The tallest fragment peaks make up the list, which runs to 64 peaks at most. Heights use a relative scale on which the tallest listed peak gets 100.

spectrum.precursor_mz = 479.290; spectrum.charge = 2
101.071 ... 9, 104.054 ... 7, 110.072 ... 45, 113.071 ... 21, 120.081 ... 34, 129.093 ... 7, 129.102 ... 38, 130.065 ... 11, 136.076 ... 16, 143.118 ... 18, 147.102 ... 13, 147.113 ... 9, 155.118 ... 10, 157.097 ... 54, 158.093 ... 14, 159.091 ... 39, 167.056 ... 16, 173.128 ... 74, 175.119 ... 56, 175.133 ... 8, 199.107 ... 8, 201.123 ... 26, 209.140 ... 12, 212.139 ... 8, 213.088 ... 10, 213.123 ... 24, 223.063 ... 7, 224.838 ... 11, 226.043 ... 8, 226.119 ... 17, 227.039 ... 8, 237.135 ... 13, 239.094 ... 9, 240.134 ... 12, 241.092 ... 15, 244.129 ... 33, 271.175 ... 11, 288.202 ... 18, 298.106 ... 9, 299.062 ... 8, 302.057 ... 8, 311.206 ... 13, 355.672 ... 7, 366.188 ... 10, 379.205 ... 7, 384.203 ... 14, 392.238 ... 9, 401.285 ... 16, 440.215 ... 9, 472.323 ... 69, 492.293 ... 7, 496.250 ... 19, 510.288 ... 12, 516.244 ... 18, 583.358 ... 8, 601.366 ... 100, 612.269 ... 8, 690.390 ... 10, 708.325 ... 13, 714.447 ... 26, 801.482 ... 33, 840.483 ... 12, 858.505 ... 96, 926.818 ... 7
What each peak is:
y1	175.12
y2	288.20
y3	401.29
y4	472.32
y5	601.37
y6	714.45
y7	801.48
y8	858.51
b2	157.10
b3	244.13
y1-NH3	158.09
y2-NH3	271.18
y5-H2O	583.36
y7-H2O++	392.24
y8-H2O	840.48
b3-H2O	226.12
a2	129.10
internal-SL-CO	173.13
internal-SL	201.12
Peptide: VGSLEALLR (confident)
Elemental formula: C42H76N12O13
Backbone bonds with an ion: 8 of 8
Protein match: Uncharacterized protein (CHLRE_17g746697v5, A0A2K3CS38)
Taxon: Chlamydomonas reinhardtii
Observed mass: 956.565 Da
Specificity: one end was not made by the enzyme
Order not fixed by the main ion series: none

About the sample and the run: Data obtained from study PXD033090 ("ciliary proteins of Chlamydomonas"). The sample was sourced from Chlamydomonas reinhardtii. The study asks how different transition zone proteins control the protein composition of cilia in Chlamydomonas reinhardtii. Cilia were isolated from wild type and three transition zone mutants (tctn1, cep290, nphp4) and profiled by label-free proteomics. Sample conditions: strain: 21gr (CC-1690, mt+); genotype: wild type; material: cilia. For digestion, trypsin was used. Instrument: Q Exactive HF; fragmentation: HCD.